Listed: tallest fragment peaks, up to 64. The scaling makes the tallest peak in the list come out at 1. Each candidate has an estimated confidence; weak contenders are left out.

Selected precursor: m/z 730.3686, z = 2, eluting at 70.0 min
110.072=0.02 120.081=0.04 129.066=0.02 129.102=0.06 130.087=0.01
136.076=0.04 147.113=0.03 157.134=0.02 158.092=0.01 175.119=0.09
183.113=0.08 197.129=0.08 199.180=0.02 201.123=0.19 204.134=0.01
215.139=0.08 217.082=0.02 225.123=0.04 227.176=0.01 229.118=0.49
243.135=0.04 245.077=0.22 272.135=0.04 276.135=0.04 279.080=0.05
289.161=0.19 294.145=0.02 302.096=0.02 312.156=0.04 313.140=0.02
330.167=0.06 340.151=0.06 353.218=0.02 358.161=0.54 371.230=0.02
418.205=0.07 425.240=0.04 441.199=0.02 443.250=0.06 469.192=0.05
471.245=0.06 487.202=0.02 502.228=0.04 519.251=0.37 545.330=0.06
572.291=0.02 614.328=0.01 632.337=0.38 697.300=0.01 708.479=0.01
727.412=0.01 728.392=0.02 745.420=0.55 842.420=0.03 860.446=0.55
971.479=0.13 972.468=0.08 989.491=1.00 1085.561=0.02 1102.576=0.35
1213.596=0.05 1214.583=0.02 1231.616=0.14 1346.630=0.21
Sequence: LDEIEDLLTENR (prob. 99%)
Elemental formula: C61H102N16O25 | Calculated mass: 1458.7202 Da | Error: +1.7 ppm | Share of listed intensity explained: 86% | Protein's organism: Apis mellifera | Measured neutral mass: 1458.723 Da | Residues the ladder does not order: L1-D2
Assigned peaks:
158.092	y1-NH3
175.119	y1
197.129	int(LT-H2O)
199.180	int(LL-CO)
201.123	a2
215.139	int(LT)
217.082	int(DE-CO)
225.123	int(EI-H2O)
227.176	int(LL)
229.118	b2
243.135	int(EI)
245.077	int(DE)
272.135	y2-NH3
289.161	y2
330.167	a3
340.151	b3-H2O
358.161	b3
418.205	y3
443.250	a4
471.245	b4
487.202	int(DEIE)
502.228	y4-NH3
519.251	y4
614.328	y5-H2O
632.337	y5
697.300	b6-H2O
727.412	y6-H2O
728.392	y6-NH3
745.420	y6
860.446	y7
971.479	y8-H2O
972.468	y8-NH3
989.491	y8
1102.576	y9
1213.596	y10-H2O
1214.583	y10-NH3
1231.616	y10

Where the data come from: Sample: Apis mellifera. Digestion of the proteins employed trypsin. Analysis was carried out on Q Exactive.